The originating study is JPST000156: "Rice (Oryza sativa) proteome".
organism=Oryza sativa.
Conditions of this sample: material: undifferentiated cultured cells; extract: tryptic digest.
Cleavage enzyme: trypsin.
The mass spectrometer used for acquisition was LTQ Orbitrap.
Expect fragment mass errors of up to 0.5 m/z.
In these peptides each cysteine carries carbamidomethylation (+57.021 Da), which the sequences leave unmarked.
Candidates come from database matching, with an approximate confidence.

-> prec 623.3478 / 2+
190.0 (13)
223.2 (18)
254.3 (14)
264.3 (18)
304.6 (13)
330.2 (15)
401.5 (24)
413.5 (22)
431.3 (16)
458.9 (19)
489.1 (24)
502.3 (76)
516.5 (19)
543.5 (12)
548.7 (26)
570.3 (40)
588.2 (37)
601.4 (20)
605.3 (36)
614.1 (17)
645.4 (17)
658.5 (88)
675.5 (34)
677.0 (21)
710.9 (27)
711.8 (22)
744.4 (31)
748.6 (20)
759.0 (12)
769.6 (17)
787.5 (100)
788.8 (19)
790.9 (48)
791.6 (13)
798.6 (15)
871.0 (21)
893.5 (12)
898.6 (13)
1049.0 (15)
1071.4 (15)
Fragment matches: 502.3 y4 | 601.4 y5 | 658.5 y6 | 787.5 y7 | 516.5 y9(2+) | 588.2 b5 | 645.4 b6 | 744.4 b7 | 1071.4 b10 | 570.3 b5-18 | 431.3 a4
Best match: VDMLEGVTILR
How sure: confident, 99%
Competing matches: none
Modified residues: none
Chemical formula: C54H96N14O17S
Theoretical neutral mass: 1244.6799 Da
Error: +1.0 ppm
Cleavages seen: 6 of 10
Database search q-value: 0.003
Order not fixed by the main ion series: V1-D2, M3-L4, T8-L10